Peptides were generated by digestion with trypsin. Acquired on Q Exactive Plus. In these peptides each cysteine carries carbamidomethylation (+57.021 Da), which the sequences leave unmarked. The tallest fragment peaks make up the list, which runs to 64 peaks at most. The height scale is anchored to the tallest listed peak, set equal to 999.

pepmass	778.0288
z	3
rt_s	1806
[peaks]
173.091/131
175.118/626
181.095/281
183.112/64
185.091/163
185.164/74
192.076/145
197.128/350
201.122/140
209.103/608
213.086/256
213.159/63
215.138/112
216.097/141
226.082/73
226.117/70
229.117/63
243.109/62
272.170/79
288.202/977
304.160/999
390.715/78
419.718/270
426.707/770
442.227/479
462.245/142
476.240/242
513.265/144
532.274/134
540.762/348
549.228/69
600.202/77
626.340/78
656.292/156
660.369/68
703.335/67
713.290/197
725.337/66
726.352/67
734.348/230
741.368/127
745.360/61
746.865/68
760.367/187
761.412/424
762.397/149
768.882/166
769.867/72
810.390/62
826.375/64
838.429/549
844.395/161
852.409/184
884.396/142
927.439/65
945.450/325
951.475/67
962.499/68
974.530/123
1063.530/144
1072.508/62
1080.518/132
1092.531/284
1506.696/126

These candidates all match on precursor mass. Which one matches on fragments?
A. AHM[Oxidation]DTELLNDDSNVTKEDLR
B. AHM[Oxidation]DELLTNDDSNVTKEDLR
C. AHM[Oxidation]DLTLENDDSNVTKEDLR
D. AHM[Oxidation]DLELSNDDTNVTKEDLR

Option B.

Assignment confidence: 0.99
Marked peaks: 175.118 [y1+ +R], 288.202 [y2+ +L], 532.274 [y4+ +ED], 660.369 [y5+ +K], 761.412 [y6+ +T], 974.530 [y8+ +NV], 703.335 [y12++], 1506.696 [y13+ +T], 810.390 [y14++ +L], 209.103 [b2+ +AH], 600.202 [b5+ +M[Oxidation]DE], 713.290 [b6+ +L], 826.375 [b7+ +L], 927.439 [b8+ +T]